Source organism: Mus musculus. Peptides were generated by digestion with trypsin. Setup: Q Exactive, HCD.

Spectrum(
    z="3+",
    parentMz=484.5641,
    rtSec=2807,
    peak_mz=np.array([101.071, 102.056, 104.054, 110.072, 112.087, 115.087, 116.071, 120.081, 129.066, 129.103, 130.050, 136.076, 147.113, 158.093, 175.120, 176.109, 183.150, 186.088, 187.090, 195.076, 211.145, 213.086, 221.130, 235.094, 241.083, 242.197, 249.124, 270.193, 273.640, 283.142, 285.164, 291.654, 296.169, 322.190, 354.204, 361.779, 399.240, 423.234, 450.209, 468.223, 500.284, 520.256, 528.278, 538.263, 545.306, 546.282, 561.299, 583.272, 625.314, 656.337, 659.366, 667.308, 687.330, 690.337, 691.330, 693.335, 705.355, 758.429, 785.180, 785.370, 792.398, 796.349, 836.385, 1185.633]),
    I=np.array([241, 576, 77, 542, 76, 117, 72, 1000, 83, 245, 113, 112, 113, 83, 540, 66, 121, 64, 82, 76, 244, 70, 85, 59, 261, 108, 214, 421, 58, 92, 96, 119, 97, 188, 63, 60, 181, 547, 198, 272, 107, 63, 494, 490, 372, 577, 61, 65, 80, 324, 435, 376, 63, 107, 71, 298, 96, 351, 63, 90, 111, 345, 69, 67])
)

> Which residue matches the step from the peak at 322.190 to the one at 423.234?
Difference 101.044, in line with threonine (T) (residue mass 101.048).

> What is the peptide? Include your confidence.
RLEEQEEDTFR
Assignment confidence: 99%

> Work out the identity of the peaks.
175.120 [y1] | 322.190 [y2] | 423.234 [y3] | 538.263 [y4] | 667.308 [y5] | 796.349 [y6] | 270.193 [b2] | 399.240 [b3] | 528.278 [b4] | 656.337 [b5] | 785.370 [b6] | 158.093 [y1-NH3] | 520.256 [y4-H2O] | 242.197 [a2] | 500.284 [a4] | 221.130 [int TF-CO] | 249.124 [int TF] | 101.071 [imm Q] | 102.056 [imm E] | 112.087 [imm R-NH3] | 120.081 [imm F]